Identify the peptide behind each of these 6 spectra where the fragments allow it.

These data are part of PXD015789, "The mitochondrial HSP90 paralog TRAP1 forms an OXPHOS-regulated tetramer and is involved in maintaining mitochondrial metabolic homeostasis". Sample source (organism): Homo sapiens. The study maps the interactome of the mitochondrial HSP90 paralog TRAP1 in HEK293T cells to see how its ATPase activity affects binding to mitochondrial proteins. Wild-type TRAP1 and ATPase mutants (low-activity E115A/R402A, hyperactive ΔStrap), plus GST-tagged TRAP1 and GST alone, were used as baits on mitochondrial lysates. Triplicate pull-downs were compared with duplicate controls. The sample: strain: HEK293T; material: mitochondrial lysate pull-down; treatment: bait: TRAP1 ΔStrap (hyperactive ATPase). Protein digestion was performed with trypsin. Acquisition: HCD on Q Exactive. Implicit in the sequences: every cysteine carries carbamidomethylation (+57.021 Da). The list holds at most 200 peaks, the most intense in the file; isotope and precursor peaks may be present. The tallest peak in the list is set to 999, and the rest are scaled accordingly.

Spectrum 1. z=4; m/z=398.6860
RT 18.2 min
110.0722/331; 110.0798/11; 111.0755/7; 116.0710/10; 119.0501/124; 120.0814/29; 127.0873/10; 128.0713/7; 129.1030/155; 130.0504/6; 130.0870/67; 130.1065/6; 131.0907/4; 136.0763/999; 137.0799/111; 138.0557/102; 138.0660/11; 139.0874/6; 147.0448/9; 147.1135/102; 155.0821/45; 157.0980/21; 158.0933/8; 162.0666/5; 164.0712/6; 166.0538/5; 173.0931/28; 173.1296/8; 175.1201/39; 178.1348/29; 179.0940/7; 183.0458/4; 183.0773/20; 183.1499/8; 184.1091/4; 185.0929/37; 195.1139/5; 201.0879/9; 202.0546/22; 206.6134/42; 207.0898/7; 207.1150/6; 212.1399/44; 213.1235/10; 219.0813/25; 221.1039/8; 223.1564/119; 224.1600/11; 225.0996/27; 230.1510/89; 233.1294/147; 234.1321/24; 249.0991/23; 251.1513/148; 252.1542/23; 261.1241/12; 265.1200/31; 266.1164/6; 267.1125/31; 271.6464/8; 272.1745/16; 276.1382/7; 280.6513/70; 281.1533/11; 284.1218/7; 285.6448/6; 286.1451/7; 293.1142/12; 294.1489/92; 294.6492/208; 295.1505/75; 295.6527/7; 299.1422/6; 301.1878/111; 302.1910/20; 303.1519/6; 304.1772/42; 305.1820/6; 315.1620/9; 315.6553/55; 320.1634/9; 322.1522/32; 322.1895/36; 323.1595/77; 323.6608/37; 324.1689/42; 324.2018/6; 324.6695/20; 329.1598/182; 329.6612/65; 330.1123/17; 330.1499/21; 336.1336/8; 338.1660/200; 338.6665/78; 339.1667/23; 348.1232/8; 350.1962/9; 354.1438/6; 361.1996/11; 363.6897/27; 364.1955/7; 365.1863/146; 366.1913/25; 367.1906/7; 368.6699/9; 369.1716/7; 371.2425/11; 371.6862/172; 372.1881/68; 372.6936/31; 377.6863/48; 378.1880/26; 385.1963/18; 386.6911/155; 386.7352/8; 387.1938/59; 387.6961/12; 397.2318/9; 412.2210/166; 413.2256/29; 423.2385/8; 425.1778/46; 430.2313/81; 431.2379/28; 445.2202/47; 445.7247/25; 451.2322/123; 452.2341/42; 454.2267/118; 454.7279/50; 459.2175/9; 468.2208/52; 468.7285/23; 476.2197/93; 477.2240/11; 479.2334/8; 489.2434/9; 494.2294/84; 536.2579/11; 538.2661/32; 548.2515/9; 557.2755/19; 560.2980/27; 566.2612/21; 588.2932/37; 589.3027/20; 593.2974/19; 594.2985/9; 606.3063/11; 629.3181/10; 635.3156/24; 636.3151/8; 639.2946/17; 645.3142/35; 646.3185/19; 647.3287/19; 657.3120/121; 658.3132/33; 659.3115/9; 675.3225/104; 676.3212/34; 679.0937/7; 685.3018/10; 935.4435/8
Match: HLAEHSPYYEAM(ox)K
ID confidence: 99%
Explained intensity: 70%
Taxon: Homo sapiens
Precursor neutral mass: 1590.715 Da
Labelled peaks:
136.0763,Y immonium
110.0722,H immonium
294.6492,b(5)^2
338.1660,b(6)^2
329.1598,b(6)-H2O^2
129.1030,y(1)-H2O
386.6911,b(7)^2
251.1513,b(2)
233.1294,int PY-CO
365.1863,y(3)
451.2322,b(4)
657.3120,b(6)-H2O
223.1564,a(2)
137.0799,Y immonium 13C
301.1878,y(3)-CH4SO
675.3225,b(6)
147.1135,y(1)
476.2197,y(4)-H2O
294.1489,y(2)
230.1510,y(2)-CH4SO
494.2294,y(4)
430.2313,y(4)-CH4SO
338.6665,b(6)^2 13C
295.1505,b(5)^2 13C
130.0870,y(1)-NH3
329.6612,b(6)-H2O^2 13C
387.1938,b(7)^2 13C
468.2208,b(8)^2
377.6863,b(7)-H2O^2
425.1778,int AEHS
452.2341,b(4) 13C
304.1772,b(3)-H2O
588.2932,b(5)
185.0929,int SP
322.1895,b(3)
676.3212,b(6) 13C
658.3132,b(6)-H2O 13C
322.1522,int HSP
265.1200,int YE-CO
173.0931,int AE-CO
431.2379,y(4)-CH4SO 13C
560.2980,a(5)
225.0996,int HS
378.1880,b(7)-H2O^2 13C
219.0813,int AM(ox)
366.1913,y(3) 13C
234.1321,int PY-CO 13C
252.1542,b(2) 13C
339.1667,b(6)^2 13C2
157.0980,int SP-CO
183.0773,int AE-H2O
302.1910,y(3)-CH4SO 13C
593.2974,y(5)-CH4SO
647.3287,a(6)
330.1123,int EAM(ox)-H2O
387.6961,b(7)^2 13C2
261.1241,int PY
293.1142,int YE
477.2240,y(4)-H2O 13C
224.1600,a(2) 13C
201.0879,int AE
594.2985,y(5)-CH4SO 13C
659.3115,b(6)-H2O 13C2
336.1336,int EHS-H2O
935.4435,b(8)
348.1232,int EAM(ox)
423.2385,a(4)
207.0898,int HS-H2O
276.1382,y(2)-H2O
111.0755,H immonium 13C
295.6527,b(5)^2 13C2
285.6448,b(5)-H2O^2
354.1438,int EHS
305.1820,b(3)-H2O 13C
130.1065,y(1)-H2O 13C
131.0907,y(1)-NH3 13C

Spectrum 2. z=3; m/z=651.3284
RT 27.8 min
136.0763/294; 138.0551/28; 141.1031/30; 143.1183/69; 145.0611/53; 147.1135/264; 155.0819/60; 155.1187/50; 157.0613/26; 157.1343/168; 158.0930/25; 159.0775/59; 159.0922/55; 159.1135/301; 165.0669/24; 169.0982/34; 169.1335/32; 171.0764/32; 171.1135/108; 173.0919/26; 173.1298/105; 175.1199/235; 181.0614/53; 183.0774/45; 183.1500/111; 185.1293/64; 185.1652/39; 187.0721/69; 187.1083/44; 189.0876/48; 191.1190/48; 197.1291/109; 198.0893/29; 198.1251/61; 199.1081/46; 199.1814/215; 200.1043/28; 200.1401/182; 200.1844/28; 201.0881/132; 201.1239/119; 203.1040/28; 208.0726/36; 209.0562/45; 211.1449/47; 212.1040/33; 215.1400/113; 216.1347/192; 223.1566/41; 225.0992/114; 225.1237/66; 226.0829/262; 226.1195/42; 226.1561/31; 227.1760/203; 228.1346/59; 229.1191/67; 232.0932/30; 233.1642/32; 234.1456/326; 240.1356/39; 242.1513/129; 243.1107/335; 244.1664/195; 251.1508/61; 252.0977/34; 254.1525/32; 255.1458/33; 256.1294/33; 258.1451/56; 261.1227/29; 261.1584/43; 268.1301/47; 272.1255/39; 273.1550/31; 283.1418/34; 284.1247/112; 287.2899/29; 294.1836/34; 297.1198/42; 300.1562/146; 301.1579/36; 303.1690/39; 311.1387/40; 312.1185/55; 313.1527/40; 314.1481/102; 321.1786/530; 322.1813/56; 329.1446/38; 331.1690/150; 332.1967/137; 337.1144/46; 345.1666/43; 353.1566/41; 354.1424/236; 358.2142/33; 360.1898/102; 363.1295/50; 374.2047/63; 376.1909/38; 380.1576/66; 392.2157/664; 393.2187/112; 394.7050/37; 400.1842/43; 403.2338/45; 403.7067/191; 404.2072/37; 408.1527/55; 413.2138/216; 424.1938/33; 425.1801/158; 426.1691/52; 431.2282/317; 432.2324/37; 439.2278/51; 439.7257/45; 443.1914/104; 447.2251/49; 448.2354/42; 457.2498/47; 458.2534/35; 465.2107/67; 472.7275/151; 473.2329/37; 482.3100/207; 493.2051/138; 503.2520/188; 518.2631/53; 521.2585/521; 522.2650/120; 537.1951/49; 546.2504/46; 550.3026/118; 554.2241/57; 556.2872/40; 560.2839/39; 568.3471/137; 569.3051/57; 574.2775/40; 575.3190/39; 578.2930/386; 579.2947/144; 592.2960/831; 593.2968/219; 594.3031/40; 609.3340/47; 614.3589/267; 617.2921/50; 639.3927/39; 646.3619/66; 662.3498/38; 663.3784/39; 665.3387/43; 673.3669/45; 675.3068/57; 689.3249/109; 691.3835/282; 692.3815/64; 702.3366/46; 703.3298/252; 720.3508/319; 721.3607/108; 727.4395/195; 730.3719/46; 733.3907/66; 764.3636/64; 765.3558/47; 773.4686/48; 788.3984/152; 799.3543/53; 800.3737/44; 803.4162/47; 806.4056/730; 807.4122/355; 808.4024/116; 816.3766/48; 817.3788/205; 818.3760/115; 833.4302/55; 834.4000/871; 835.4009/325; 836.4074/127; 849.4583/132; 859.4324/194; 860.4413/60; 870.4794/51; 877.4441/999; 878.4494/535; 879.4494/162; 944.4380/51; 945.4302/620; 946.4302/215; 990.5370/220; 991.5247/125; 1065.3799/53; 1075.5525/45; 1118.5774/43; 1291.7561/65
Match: SGSKAFLDALQNQAEASSK
ID confidence: 99%
Explained intensity: 65%
Taxon: Homo sapiens
Precursor neutral mass: 1950.963 Da
Labelled peaks:
877.4441,b(9)
834.4000,y(8)
592.2960,y(6)
806.4056,b(8)
392.2157,y(4)
945.4302,y(9)-NH3
878.4494,b(9) 13C
321.1786,y(3)
521.2585,y(5)
578.2930,b(6)
807.4122,b(8) 13C
243.1107,int QN
234.1456,y(2)
835.4009,y(8) 13C
720.3508,y(7)
431.2282,b(5)
691.3835,b(7)
147.1135,y(1)
703.3298,y(7)-NH3
990.5370,b(10)
593.2968,y(6) 13C
413.2138,b(5)-H2O
946.4302,y(9)-NH3 13C
817.3788,y(8)-NH3
859.4324,b(9)-H2O
216.1347,y(2)-H2O
403.7067,b(8)^2
503.2520,y(5)-H2O
200.1401,int KA
157.1343,int AL-CO
879.4494,b(9) 13C2
788.3984,b(8)-H2O
472.7275,y(9)-H2O^2
300.1562,int LDA
579.2947,b(6) 13C
332.1967,a(4)
201.0881,int AE
242.1513,int LQ
836.4074,y(8) 13C2
522.2650,y(5) 13C
201.1239,int LD-CO
550.3026,a(6)
818.3760,y(8)-NH3 13C
393.2187,y(4) 13C
721.3607,y(7) 13C
443.1914,int NQAE
360.1898,b(4)
314.1481,int NQA
187.0721,int DA
229.1191,int LD
185.1293,int AL
692.3815,b(7) 13C
374.2047,y(4)-H2O
860.4413,b(9)-H2O 13C
159.0775,int AS
322.1813,y(3) 13C
145.0611,b(2)
944.4380,y(9)-H2O
439.2278,b(9)^2
447.2251,int AFLD
702.3366,y(7)-H2O
1075.5525,y(10)
673.3669,b(7)-H2O
183.0774,int AE-H2O
439.7257,b(9)^2 13C
403.2338,a(5)
400.1842,int QAEA
1118.5774,b(11)
261.1584,int FL
311.1387,int QAE-H2O
594.3031,y(6) 13C2
303.1690,y(3)-H2O
272.1255,int AEA
560.2839,b(6)-H2O
329.1446,int QAE
376.1909,int FLD
394.7050,b(8)-H2O^2
404.2072,b(8)^2 13C
473.2329,y(9)-H2O^2 13C
432.2324,b(5) 13C
301.1579,int LDA 13C
255.1458,int GSK-H2O
233.1642,int FL-CO
273.1550,int GSK
232.0932,b(3)
200.1043,int QA
173.0919,int AE-CO

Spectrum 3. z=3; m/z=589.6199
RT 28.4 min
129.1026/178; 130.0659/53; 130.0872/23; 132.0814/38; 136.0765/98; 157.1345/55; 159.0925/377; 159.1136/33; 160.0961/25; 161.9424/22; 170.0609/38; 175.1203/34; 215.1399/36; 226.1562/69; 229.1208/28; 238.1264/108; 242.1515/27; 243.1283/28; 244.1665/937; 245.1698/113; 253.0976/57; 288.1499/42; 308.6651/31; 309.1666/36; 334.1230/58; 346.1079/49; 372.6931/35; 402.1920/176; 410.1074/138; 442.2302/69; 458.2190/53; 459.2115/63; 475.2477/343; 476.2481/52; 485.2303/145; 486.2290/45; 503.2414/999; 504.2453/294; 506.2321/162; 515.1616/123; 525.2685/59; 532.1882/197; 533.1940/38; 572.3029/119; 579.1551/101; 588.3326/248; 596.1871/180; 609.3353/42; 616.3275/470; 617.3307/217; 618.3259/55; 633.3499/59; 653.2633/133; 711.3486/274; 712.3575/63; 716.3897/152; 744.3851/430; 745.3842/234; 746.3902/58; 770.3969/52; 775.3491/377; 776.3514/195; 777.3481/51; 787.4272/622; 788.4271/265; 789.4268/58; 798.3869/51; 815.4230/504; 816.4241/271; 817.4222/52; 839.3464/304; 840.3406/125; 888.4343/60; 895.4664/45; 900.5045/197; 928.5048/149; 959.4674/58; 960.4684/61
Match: RMNTLQAIWM(ox)M(ox)DPK
ID confidence: 99%
Explained intensity: 80%
Taxon: Homo sapiens
Precursor neutral mass: 1765.838 Da
Labelled peaks:
503.2414,b(4)
244.1665,y(2)
787.4272,a(7)
815.4230,b(7)
616.3275,b(5)
744.3851,b(6)
775.3491,y(6)-CH4SO
159.0925,W immonium
475.2477,a(4)
839.3464,y(6)
504.2453,b(4) 13C
816.4241,b(7) 13C
788.4271,a(7) 13C
588.3326,a(5)
745.3842,b(6) 13C
617.3307,b(5) 13C
776.3514,y(6)-CH4SO 13C
596.1871,int WM(ox)M(ox)D
129.1026,y(1)-H2O
402.1920,b(3)
506.2321,y(4)
716.3897,a(6)
928.5048,b(8)
485.2303,b(4)-H2O
410.1074,int M(ox)M(ox)D
653.2633,y(5)
245.1698,y(2) 13C
226.1562,y(2)-H2O
442.2302,y(4)-CH4SO
960.4684,y(8)-CH4SO 13C
888.4343,y(7)-CH4SO
334.1230,int WM(ox)
789.4268,a(7) 13C2
959.4674,y(8)-CH4SO
746.3902,b(6) 13C2
476.2481,a(4) 13C
817.4222,b(7) 13C2
777.3481,y(6)-CH4SO 13C2
798.3869,b(7)-NH3
486.2290,b(4)-H2O 13C
288.1499,b(2)
215.1399,int TL
372.6931,b(6)^2
308.6651,b(5)^2
242.1515,int LQ
160.0961,W immonium 13C
130.0872,y(1)-NH3

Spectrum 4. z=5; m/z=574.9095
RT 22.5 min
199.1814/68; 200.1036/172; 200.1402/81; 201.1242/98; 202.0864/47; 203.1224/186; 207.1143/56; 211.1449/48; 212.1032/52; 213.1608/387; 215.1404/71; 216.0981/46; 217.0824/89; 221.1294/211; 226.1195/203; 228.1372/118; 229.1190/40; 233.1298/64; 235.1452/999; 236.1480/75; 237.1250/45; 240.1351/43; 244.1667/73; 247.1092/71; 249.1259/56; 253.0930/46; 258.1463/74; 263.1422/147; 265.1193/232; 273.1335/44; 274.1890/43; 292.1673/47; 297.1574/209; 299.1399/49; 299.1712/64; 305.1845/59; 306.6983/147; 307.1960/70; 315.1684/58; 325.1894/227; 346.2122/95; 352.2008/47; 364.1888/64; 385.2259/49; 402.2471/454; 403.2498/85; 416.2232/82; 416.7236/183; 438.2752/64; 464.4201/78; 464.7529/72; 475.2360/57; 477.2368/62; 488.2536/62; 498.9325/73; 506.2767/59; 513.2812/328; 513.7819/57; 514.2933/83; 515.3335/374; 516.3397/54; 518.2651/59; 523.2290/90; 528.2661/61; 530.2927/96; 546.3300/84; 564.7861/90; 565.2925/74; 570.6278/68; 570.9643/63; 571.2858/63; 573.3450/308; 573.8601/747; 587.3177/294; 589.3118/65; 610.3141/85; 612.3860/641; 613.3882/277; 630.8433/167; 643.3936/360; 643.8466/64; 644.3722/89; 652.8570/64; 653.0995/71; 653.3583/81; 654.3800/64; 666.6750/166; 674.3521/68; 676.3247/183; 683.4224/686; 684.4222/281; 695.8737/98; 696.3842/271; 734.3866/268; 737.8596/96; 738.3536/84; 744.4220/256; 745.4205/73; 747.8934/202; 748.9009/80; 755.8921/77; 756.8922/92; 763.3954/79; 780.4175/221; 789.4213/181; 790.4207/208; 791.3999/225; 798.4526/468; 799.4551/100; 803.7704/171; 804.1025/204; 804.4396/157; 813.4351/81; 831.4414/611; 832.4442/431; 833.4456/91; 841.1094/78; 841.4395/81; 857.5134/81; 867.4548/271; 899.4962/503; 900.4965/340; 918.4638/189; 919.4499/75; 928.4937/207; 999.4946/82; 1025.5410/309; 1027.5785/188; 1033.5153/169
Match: YVAQAHDKPRYTLHYKTDAPLNIR
ID confidence: 90%
Explained intensity: 37%
Taxon: Homo sapiens
Precursor neutral mass: 2869.511 Da
Labelled peaks:
235.1452,a(2)
683.4224,y(6)
612.3860,y(5)
899.4962,y(8)
798.4526,y(7)
402.2471,y(3)
515.3335,y(4)
900.4965,y(8) 13C
587.3177,y(10)-NH3^2
684.4222,y(6) 13C
613.3882,y(5) 13C
734.3866,y(18)^3
325.1894,int PLN
804.1025,y(20)^3 13C
1027.5785,y(9)
803.7704,y(20)^3
804.4396,y(20)^3 13C2
263.1422,b(2)
306.6983,y(5)^2
799.4551,y(7) 13C
403.2498,y(3) 13C
514.2933,y(9)^2
653.3583,y(16)^3
763.3954,b(13)-H2O^2
236.1480,a(2) 13C
438.2752,int PLNI
299.1712,int VAQ
516.3397,y(4) 13C
385.2259,y(3)-NH3
352.2008,int TLH

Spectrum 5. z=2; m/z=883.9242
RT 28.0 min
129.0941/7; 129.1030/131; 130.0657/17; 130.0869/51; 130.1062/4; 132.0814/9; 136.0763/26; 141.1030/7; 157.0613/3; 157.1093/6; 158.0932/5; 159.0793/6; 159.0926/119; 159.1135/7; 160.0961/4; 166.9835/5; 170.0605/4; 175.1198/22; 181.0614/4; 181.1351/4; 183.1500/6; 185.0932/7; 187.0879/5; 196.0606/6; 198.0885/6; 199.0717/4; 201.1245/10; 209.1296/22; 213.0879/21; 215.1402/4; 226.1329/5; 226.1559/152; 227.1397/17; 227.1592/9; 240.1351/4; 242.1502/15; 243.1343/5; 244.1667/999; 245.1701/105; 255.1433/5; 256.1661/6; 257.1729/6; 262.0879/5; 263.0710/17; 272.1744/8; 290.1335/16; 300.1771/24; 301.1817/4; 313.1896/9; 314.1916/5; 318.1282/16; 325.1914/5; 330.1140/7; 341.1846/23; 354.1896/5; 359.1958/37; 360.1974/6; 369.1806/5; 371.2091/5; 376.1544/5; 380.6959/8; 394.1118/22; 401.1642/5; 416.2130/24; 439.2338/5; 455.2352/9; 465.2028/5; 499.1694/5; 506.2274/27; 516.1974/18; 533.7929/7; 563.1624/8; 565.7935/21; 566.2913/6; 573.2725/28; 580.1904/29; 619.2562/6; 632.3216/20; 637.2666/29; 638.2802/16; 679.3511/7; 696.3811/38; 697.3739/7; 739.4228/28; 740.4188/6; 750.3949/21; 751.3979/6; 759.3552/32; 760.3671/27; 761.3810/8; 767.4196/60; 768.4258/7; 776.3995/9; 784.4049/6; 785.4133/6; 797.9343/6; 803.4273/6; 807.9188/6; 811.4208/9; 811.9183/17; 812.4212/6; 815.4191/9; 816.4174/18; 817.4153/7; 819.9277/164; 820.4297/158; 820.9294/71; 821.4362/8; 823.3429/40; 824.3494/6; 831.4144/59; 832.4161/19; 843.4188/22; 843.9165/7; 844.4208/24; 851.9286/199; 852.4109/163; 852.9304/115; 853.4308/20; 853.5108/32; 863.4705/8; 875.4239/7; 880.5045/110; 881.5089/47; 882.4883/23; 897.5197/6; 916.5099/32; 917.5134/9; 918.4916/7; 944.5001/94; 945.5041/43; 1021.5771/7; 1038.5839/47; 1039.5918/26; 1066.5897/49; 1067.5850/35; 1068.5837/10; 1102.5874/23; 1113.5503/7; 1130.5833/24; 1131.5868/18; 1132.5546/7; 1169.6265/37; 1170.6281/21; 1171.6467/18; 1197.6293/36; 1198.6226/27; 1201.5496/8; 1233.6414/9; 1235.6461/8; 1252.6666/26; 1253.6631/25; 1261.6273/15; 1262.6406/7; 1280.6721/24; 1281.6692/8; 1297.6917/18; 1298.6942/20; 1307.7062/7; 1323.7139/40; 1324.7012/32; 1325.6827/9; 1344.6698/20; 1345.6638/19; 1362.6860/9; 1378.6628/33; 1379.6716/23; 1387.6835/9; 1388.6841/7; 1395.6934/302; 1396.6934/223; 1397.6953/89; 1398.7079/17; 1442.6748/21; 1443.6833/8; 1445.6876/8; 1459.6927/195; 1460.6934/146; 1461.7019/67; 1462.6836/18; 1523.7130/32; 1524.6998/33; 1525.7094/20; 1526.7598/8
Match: RM(ox)NTLQAIWMM(ox)DPK
ID confidence: 98%
Explained intensity: 55%
Taxon: Homo sapiens
Precursor neutral mass: 1765.834 Da
Labelled peaks:
244.1667,y(2)
851.9286,precursor-CH4SO^2
1459.6927,b(12)-CH4SO
226.1559,y(2)-H2O
1460.6934,b(12)-CH4SO 13C
129.1030,y(1)-H2O
159.0926,W immonium
880.5045,b(8)-CH4SO
245.1701,y(2) 13C
944.5001,b(8)
1461.7019,b(12)-CH4SO 13C2
767.4196,b(7)-CH4SO
831.4144,b(7)
130.0869,y(1)-NH3
1066.5897,b(9)-CH4SO
881.5089,b(8)-CH4SO 13C
945.5041,b(8) 13C
823.3429,y(6)
696.3811,b(6)-CH4SO
359.1958,y(3)
1197.6293,b(10)-CH4SO
1067.5850,b(9)-CH4SO 13C
759.3552,y(6)-CH4SO
916.5099,a(8)
637.2666,y(5)
580.1904,int WMM(ox)D
573.2725,y(5)-CH4SO
506.2274,y(4)
1198.6226,b(10)-CH4SO 13C
416.2130,b(7)^2
1130.5833,b(9)
341.1846,y(3)-H2O
1102.5874,a(9)
394.1118,int MM(ox)D
565.7935,b(9)^2
632.3216,b(5)
832.4161,b(7) 13C
1131.5868,b(9) 13C
227.1397,y(2)-NH3
1261.6273,b(10)
1068.5837,b(9)-CH4SO 13C2
313.1896,int LQA
917.5134,a(8) 13C
455.2352,b(4)-CH4SO
227.1592,y(2)-H2O 13C
1445.6876,y(12)-H2O
875.4239,precursor-NH3^2
1262.6406,b(10) 13C
768.4258,b(7)-CH4SO 13C
1113.5503,b(9)-NH3
803.4273,a(7)
824.3494,y(6) 13C
619.2562,y(5)-H2O
360.1974,y(3) 13C
566.2913,b(9)^2 13C
354.1896,b(3)-CH4SO
371.2091,int AIW
401.1642,b(3)-NH3
130.1062,y(1)-H2O 13C
160.0961,W immonium 13C

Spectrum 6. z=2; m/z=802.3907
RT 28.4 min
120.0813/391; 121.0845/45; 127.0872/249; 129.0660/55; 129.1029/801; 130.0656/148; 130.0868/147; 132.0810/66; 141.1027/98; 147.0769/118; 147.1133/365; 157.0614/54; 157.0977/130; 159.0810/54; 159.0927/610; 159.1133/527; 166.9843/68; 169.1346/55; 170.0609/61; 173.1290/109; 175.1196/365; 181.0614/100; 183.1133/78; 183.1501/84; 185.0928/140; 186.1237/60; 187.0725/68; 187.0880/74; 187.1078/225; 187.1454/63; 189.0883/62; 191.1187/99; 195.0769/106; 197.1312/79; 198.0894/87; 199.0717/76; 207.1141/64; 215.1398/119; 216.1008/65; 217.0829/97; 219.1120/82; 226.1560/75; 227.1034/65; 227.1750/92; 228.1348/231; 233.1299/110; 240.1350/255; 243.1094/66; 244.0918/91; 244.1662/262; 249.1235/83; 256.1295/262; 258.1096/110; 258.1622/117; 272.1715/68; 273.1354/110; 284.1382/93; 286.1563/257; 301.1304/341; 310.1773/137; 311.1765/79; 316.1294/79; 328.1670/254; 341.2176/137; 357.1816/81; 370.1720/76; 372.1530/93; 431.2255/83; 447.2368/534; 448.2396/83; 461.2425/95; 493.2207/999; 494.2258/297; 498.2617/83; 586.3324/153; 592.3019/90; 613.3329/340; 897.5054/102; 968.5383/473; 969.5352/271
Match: unassigned
Precursor neutral mass: 1602.767 Da